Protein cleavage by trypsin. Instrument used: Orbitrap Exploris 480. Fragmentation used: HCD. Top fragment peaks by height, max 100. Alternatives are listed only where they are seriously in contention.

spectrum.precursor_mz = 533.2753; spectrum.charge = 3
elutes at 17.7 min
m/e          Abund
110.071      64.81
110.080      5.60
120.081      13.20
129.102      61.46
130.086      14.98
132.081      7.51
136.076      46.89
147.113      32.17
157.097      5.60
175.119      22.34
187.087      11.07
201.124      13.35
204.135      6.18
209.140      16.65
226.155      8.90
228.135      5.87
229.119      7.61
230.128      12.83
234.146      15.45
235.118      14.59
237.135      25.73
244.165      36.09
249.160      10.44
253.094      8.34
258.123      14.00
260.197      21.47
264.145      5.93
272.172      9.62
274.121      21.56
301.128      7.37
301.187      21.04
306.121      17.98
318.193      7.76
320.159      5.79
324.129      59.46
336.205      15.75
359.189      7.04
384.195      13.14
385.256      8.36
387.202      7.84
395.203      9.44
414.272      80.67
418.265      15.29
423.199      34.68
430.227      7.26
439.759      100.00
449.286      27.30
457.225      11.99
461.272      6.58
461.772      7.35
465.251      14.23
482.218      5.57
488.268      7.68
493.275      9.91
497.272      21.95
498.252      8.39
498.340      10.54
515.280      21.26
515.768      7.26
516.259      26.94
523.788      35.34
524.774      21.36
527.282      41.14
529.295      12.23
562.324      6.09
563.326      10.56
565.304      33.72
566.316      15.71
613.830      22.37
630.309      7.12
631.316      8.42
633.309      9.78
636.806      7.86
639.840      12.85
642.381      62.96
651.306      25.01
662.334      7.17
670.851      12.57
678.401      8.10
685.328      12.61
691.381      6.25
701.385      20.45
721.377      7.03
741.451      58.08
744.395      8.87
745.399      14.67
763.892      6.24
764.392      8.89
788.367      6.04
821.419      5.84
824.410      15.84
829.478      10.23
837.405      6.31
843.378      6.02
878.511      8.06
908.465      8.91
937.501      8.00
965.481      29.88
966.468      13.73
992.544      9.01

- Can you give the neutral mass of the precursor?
  1596.804 Da; that is (m/z − 1.00728) times 3.

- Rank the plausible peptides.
    AWNPHYKPADTGLK (99%)

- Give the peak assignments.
  110.071 (imm(H)); 129.102 (y1-H2O); 130.086 (y1-NH3); 136.076 (imm(Y)); 147.113 (y1); 201.124 (y4-NH3^2); 230.128 (a2); 258.123 (b2); 260.197 (y2); 418.265 (y4); 515.280 (y5-H2O); 565.304 (y10^2); 613.830 (y11^2); 662.334 (y12-NH3^2); 670.851 (y12^2); 701.385 (y7); 763.892 (y13^2); 764.392 (y13^2 M+1); 829.478 (y8); 992.544 (y9)
Probable second peptide in the scan: HVVLIDNNQTNISK [z=3] - 234.146 (y2); 237.135 (b2); 336.205 (b3); 449.286 (b4); 461.272 (y4); 562.324 (y5)